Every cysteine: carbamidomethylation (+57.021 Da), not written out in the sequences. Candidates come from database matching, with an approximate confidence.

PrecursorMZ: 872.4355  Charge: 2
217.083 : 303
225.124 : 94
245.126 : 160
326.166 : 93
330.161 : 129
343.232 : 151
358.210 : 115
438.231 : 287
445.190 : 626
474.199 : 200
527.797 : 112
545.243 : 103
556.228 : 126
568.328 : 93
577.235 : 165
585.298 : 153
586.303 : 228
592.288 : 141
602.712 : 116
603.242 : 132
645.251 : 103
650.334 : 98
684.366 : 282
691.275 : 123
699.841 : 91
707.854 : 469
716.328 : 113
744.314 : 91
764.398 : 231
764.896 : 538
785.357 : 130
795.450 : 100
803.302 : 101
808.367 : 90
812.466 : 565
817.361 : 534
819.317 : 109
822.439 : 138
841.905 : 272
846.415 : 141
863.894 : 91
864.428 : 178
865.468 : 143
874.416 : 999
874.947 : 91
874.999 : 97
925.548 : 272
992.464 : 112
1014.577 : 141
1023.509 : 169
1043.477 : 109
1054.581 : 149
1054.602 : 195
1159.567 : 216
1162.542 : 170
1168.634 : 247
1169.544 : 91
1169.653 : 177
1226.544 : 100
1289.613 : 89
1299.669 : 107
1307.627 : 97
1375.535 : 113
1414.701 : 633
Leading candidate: SEIDMNEIKVFYQK - secure
Modifications: none | Mass error: +0.9 ppm | Cleavages seen: 10 of 13 | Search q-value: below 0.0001 | Order not shown by the fragments: S1-E2, Y12-K14
Labelled peaks:
* 217.083 = b2
* 330.161 = b3
* 438.231 = y3
* 445.190 = b4
* 474.199 = int. IDMN
* 527.797 = y8^2
* 585.298 = y4
* 650.334 = y10^2
* 684.366 = y5
* 707.854 = y11^2
* 764.398 = y12^2
* 795.450 = y6-NH3
* 812.466 = y6
* 819.317 = b7
* 925.548 = y7
* 1043.477 = b9-NH3
* 1054.602 = y8
* 1159.567 = b10
* 1168.634 = y9
* 1289.613 = b11-NH3
* 1299.669 = y10
* 1414.701 = y11

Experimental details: This one is from Mus musculus. Sample conditions: material: spleen macrophages; health: beta-thalassemia; genotype: Hbbth3/+ (heterozygous beta1/beta2 globin deletion). The protease used was trypsin. Spectrometer: timsTOF Pro 2.